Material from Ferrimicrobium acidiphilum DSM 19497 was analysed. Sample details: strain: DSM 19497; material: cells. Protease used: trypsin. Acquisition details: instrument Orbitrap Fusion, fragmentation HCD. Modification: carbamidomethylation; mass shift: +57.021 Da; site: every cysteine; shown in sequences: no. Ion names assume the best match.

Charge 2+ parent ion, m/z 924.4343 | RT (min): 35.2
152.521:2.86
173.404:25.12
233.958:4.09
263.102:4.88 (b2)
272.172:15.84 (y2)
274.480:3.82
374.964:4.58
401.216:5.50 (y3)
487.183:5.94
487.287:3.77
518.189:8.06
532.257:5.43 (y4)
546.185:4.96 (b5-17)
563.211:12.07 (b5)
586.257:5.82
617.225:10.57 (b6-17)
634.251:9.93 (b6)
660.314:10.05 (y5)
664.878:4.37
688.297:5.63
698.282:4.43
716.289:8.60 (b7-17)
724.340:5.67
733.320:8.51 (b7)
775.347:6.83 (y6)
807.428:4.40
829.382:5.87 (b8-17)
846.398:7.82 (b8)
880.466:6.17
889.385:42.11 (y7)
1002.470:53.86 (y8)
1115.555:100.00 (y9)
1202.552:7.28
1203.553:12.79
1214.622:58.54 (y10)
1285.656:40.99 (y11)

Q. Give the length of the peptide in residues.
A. It has 16 residues.

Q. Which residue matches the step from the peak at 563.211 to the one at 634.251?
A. A difference of 71.040 is observed; it matches alanine (A), residue mass 71.037.

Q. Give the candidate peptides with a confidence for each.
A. FDDNAAVLINDQMQ(+0.98)PR
Estimated confidence: 0.98

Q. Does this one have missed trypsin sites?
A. None.

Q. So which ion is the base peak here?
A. The peak at m/z 1115.555 is assigned to y9, which represents the last 9 residues (LINDQMQPR), charge 1+.

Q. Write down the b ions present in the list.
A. b2, b5, b6, b7 and b8.

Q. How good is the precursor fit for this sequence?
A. The expected m/z is 924.4333, making the error +1.1 ppm.